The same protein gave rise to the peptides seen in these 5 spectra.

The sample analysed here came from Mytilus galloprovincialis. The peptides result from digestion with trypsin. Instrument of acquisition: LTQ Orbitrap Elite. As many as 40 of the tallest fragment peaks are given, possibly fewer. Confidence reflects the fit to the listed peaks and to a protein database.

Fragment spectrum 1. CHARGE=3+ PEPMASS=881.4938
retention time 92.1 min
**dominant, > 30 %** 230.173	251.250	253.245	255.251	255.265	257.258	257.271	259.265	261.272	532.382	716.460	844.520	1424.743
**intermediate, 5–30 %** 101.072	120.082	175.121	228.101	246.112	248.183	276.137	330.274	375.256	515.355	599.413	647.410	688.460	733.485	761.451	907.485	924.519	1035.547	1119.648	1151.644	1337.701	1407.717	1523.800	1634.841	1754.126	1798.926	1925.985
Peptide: SGTLK[TMT6plex]QFQVSGEVQYNDK[TMT6plex]R
Reliability: 0.90
Ions assigned: y1 (175.121) | y2 (532.382) | y3 (647.410) | y4 (761.451) | y5 (924.519) | y7 (1151.644) | y9 (1337.701) | y10 (1424.743) | y11 (1523.800) | y13 (1798.926) | b3 (246.112) | b5 (716.460) | b6 (844.520) | b8 (1119.648) | y2-NH3 (515.355) | y5-NH3 (907.485) | y6-NH3 (1035.547) | y10-NH3 (1407.717) | y12-NH3 (1634.841) | b3-H2O (228.101) | a5 (688.460) | internal-LK[TMT6plex]Q (599.413) | immonium Q (101.072) | immonium F (120.082) | cleaved tag (230.173)

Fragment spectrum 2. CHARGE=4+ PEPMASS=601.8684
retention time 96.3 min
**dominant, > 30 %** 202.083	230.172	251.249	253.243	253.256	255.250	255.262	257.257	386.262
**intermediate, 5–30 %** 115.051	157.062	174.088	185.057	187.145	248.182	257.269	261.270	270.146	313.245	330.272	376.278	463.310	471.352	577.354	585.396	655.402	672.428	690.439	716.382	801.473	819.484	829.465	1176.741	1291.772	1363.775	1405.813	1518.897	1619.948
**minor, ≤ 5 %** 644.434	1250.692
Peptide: SNIK[TMT6plex]LTLNDK[TMT6plex]EINSK[TMT6plex]
Reliability: 0.99
Ions assigned: y1 (376.278) | y2 (463.310) | y3 (577.354) | y4 (690.439) | y5 (819.484) | y6 (1176.741) | y7 (1291.772) | y8 (1405.813) | y9 (1518.897) | y10 (1619.948) | b2 (202.083) | b4 (672.428) | y5-H2O (801.473) | b2-NH3 (185.057) | b4-NH3 (655.402) | a2 (174.088) | a4 (644.434) | internal-NIK[TMT6plex] (585.396) | internal-NDK[TMT6plex]E (716.382) | cleaved tag (230.172)

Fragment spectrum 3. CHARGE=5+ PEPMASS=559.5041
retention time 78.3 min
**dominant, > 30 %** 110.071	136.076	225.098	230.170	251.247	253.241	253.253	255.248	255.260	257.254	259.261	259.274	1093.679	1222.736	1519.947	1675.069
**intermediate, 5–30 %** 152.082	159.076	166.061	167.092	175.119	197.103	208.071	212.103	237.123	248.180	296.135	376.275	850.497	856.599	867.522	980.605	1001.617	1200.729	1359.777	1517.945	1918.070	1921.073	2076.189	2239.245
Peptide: SHASATYSGSK[TMT6plex]QHEIISTFK[TMT6plex]R
Reliability: 0.90
Ions assigned: y1 (175.119) | y5 (867.522) | y6 (980.605) | y7 (1093.679) | y8 (1222.736) | y9 (1359.777) | y14 (2076.189) | y15 (2239.245) | b2 (225.098) | b3 (296.135) | y5-NH3 (850.497) | a2 (197.103) | immonium H (110.071) | immonium Y (136.076) | cleaved tag (230.170)

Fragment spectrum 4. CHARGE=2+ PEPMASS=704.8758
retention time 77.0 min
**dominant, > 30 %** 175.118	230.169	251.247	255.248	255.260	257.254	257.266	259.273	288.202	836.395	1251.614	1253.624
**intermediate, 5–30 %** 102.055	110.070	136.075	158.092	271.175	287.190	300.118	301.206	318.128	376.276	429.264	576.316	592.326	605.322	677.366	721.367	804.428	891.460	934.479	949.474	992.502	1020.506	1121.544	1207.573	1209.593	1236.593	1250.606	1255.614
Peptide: [TMT6plex]-GTSTEVSTELR
Reliability: 0.99
Ions assigned: y1 (175.118) | y2 (288.202) | y5 (605.322) | y8 (934.479) | b1 (287.190) | b4 (576.316) | b6 (804.428) | b7 (891.460) | b8 (992.502) | b9 (1121.544) | y1-NH3 (158.092) | y2-NH3 (271.175) | internal-STE-H2O (300.118) | internal-STE (318.128) | immonium E (102.055) | cleaved tag (230.169)

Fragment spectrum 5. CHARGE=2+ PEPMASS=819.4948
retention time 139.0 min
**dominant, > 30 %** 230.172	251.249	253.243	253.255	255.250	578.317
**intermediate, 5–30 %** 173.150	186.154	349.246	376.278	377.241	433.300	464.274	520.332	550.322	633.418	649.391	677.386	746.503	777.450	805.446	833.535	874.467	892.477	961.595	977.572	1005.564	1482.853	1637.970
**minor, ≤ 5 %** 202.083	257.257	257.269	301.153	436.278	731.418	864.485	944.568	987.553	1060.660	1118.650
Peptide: [TMT6plex]-FSNVQSLISGK[TMT6plex]
Reliability: 0.99
Ions assigned: y1 (376.278) | y2 (433.300) | y3 (520.332) | y4 (633.418) | y5 (746.503) | y6 (833.535) | y7 (961.595) | y8 (1060.660) | b1 (377.241) | b2 (464.274) | b3 (578.317) | b4 (677.386) | b5 (805.446) | b6 (892.477) | b7 (1005.564) | b8 (1118.650) | y7-NH3 (944.568) | b6-H2O (874.467) | b7-H2O (987.553) | a1 (349.246) | a2 (436.278) | a3 (550.322) | a4 (649.391) | a5 (777.450) | a6 (864.485) | a7 (977.572) | p (1637.970) | internal-SNV (301.153) | cleaved tag (230.172)

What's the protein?
VWFD domain-containing protein (MGAL_10B092382A, A0A8B6HNF8).